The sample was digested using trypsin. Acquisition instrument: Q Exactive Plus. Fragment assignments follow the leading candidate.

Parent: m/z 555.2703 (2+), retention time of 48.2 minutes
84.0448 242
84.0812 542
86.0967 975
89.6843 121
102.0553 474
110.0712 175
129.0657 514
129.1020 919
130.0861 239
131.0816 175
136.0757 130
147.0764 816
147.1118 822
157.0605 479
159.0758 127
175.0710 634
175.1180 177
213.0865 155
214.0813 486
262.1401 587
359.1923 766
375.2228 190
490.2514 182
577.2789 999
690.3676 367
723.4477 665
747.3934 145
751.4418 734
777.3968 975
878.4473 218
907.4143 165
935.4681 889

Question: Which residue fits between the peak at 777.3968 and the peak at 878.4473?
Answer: The two peaks differ by 101.0505; this matches threonine (T), residue mass 101.0477.

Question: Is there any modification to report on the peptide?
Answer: No modifications to list.

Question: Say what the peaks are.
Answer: [(147.1118, "y1+"), (262.1401, "y2+"), (375.2228, "y3+"), (490.2514, "y4+"), (577.2789, "y5+"), (690.3676, "y6+"), (777.3968, "y7+"), (878.4473, "y8+"), (935.4681, "y9+"), (175.0710, "b2+"), (129.1020, "y1-H2O+"), (130.0861, "y1-NH3+"), (157.0605, "b2-H2O+"), (214.0813, "b3-H2O+"), (147.0764, "a2+"), (131.0816, "int. GT-CO"), (159.0758, "int. GT"), (359.1923, "int. GTSI"), (84.0812, "imm. K-NH3"), (86.0967, "imm. L/I")]

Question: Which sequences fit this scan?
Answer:
  SSGTSISDLDK | confident

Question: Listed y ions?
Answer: y1, y2, y3, y4, y5, y6, y7, y8 and y9.

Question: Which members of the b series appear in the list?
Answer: b2.